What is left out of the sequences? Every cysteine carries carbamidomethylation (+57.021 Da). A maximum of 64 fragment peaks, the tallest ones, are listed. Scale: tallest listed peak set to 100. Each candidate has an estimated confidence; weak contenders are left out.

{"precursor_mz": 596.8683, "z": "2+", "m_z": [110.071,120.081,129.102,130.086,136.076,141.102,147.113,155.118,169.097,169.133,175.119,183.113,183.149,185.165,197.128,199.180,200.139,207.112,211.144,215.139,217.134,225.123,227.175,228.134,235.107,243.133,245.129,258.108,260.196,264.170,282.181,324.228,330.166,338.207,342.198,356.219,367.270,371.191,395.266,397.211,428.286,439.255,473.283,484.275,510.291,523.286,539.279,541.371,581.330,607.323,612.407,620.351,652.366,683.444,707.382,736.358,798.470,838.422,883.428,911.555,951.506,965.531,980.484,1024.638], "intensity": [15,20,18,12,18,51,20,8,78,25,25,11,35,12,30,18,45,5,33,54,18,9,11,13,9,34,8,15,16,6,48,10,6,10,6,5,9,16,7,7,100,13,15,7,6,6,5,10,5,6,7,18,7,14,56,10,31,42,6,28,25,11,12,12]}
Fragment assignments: 129.10 y1-H2O; 130.09 y1-NH3; 141.10 a2; 147.11 y1; 169.10 b2; 258.11 int. DAA; 260.20 y2; 264.17 b3-H2O; 282.18 b3; 324.23 int. PLL; 367.27 a4; 371.19 int. LDAA; 395.27 b4; 428.29 y4; 439.26 int. PLLD; 510.29 b5; 541.37 y5; 581.33 b6; 612.41 y6; 652.37 b7; 683.44 y7; 798.47 y8; 911.56 y9; 1024.64 y10
Peptide: APLLDAALPALK (confidence 0.99)
Molecular formula: C56H97N13O15
Monoisotopic mass: 1191.7227 Da
Mass error: -0.6 ppm
Matched intensity: 43%
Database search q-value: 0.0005
Observed mass: 1191.722 Da
Residues whose order the peaks leave open: A1-P2, P9-A10

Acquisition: Organisms in this study: Spodoptera frugiperda and Trichoplusia ni. Recorded for this sample: strain: Sf21; material: cells; extract: tryptic peptides, high pH reversed-phase prefractionated; method: MaxQuant Andromeda peak list, HCD FTMS. The peptides result from digestion with trypsin. The peak lists were processed by MaxQuant, which moves fragments of known charge to their 1+ m/z.